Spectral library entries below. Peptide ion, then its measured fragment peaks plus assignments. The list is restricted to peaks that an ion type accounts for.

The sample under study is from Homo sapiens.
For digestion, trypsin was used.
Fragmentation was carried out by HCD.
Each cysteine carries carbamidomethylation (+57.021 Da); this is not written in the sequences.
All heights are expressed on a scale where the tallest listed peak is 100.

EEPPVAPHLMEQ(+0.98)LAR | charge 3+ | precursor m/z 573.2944
> 110.073 : 28 imm. H
> 167.119 : 6 internal-PP-28
> 169.135 : 28 internal-PV-28
> 175.121 : 32 y1
> 195.115 : 3 internal-PP
> 197.130 : 23 internal-PV
> 223.158 : 3 internal-HL-28
> 231.099 : 40 a2
> 235.122 : 22 internal-PH
> 241.083 : 26 b2-18
> 251.152 : 9 internal-HL
> 259.094 : 22 b2
> 268.168 : 22 internal-PVA
> 294.184 : 11 internal-PPV
> 338.137 : 9 b3-18
> 359.244 : 11 y3
> 365.221 : 33 internal-PPVA
> 454.915 : 41 y12^3
> 462.277 : 11 internal-PPVAP
> 487.266 : 94 y13^3
> 488.290 : 19 y4
> 499.763 : 51 y8^2
> 502.284 : 3 internal-PVAPH
> 511.237 : 7 internal-HLME
> 548.288 : 62 y9^2
> 551.280 : 8 b10^2
> 583.806 : 33 y10^2
> 599.333 : 38 internal-PPVAPH
> 615.369 : 6 internal-PVAPHL
> 617.331 : 37 y5
> 633.337 : 16 y11^2
> 681.869 : 100 y12^2
> 730.397 : 74 y13^2
> 748.371 : 79 y6
> 861.457 : 48 y7
> 998.522 : 11 y8
> 1095.572 : 58 y9
> 1166.615 : 14 y10
> 1265.681 : 3 y11
Match confidence: confident, 99%

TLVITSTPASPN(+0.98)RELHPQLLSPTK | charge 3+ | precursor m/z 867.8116
> 110.072 : 3 imm. H
> 116.071 : 4 y2-17^2
> 129.102 : 3 y1-18
> 141.103 : 3 internal-PA-28
> 147.113 : 4 y1
> 161.093 : 3 internal-TS-28
> 169.098 : 5 internal-PA
> 171.077 : 5 internal-TS-18
> 185.165 : 10 internal-LV-28
> 187.145 : 64 a2
> 189.088 : 6 internal-TS
> 213.160 : 8 internal-LV
> 215.140 : 100 b2
> 226.119 : 3 internal-PQ
> 296.199 : 4 b3-18
> 314.208 : 69 b3
> 345.214 : 16 y3
> 427.293 : 8 b4
> 432.246 : 15 y4
> 510.331 : 4 b5-18
> 528.342 : 5 b5
> 545.332 : 4 y5
> 597.365 : 4 b6-18
> 658.416 : 3 y6
> 698.409 : 3 b7-18
> 709.910 : 8 y12^2
> 763.411 : 4 y21^3
> 767.425 : 3 y13^2
> 796.441 : 3 y22^3
> 796.774 : 6 y22^3+i
> 815.949 : 9 y14^2
> 883.527 : 20 y8
> 934.505 : 7 y17-18^2
> 943.513 : 67 y17^2
> 994.038 : 20 y18^2
> 1028.546 : 4 y19-18^2
> 1037.556 : 37 y19^2
> 1079.076 : 7 y20-18^2
> 1088.078 : 77 y20^2
> 1144.619 : 54 y21^2
> 1185.645 : 3 y22-17^2
> 1194.156 : 28 y22^2
> 1418.821 : 4 y12
> 1419.818 : 4 y12+i
Match confidence: confident, 99%

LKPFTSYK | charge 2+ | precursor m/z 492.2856
> 120.081 : 8 imm. F
> 129.102 : 100 y1-18
> 130.086 : 4 y1-17
> 136.076 : 4 imm. Y
> 147.113 : 5 y1
> 225.160 : 3 b2-17
> 242.186 : 7 b2
> 310.174 : 2 y2
> 346.175 : 3 internal-PFT
> 371.691 : 16 y6^2
> 397.211 : 5 y3
> 433.208 : 3 internal-PFTS
> 435.739 : 5 y7^2
> 498.255 : 8 y4
> 596.275 : 2 internal-PFTSY
> 645.320 : 6 y5
> 724.368 : 2 y6-18
> 742.376 : 77 y6
> 870.477 : 3 y7
Match confidence: probable, 90%